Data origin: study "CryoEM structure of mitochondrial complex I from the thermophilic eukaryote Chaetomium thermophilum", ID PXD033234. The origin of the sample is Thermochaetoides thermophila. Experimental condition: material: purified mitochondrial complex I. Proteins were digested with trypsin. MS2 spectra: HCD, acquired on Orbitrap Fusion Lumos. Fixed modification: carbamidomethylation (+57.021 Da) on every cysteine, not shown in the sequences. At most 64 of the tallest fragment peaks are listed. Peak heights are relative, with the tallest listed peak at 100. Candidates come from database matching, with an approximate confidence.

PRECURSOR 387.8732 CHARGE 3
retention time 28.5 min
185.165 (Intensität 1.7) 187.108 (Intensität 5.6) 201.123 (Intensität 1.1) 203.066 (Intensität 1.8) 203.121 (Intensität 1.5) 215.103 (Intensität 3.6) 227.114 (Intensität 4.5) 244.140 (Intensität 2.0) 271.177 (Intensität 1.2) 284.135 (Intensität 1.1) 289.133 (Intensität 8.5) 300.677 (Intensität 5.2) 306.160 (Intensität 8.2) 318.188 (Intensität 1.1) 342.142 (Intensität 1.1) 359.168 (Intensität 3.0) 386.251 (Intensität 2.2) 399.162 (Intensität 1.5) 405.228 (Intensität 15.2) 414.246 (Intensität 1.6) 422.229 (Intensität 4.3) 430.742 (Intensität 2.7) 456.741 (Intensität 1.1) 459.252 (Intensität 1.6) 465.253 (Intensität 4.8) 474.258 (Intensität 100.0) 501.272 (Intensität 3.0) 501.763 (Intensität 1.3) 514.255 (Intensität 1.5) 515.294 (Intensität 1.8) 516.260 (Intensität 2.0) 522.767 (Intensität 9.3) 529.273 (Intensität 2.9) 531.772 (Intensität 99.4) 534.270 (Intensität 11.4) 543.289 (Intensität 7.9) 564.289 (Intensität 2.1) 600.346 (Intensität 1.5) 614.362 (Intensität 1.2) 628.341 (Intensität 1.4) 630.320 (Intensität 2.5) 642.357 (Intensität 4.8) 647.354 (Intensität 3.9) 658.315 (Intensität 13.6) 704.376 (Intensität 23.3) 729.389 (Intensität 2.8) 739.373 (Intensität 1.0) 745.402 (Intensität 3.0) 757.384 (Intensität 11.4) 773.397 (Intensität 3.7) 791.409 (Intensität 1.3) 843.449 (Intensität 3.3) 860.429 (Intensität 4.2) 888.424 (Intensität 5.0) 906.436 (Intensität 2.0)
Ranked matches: {"VDSRGLEVMR": "almost certain, 99%"}
PTMs: none
Calculated mass: 1160.5972 Da
Bond coverage: 8 of 9
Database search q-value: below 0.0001
Protein: NADH-ubiquinone oxidoreductase 78 kDa subunit, mitochondrial (CTHT_0005960, G0RYA1)
Residues: 275-284
Precursor neutral mass: 1160.598 Da
Residues the ladder does not order: M9-R10
Assigned peaks: [(474.26, "y_8^2"), (531.77, "y_9^2"), (704.38, "y_6"), (405.23, "y_3"), (534.27, "y_4"), (757.38, "b_7"), (522.77, "y_9-18^2"), (289.13, "y_2-17"), (306.16, "y_2"), (187.11, "a_2"), (465.25, "y_8-18^2"), (422.23, "y_7-17^2"), (647.35, "y_5"), (215.10, "b_2"), (843.45, "y_7-17"), (359.17, "internal DSR"), (729.39, "a_7"), (430.74, "y_7^2"), (244.14, "internal SR"), (516.26, "y_4-18"), (203.07, "internal DS"), (414.25, "internal SRGL"), (600.35, "a_6"), (628.34, "b_6"), (739.37, "b_7-18")]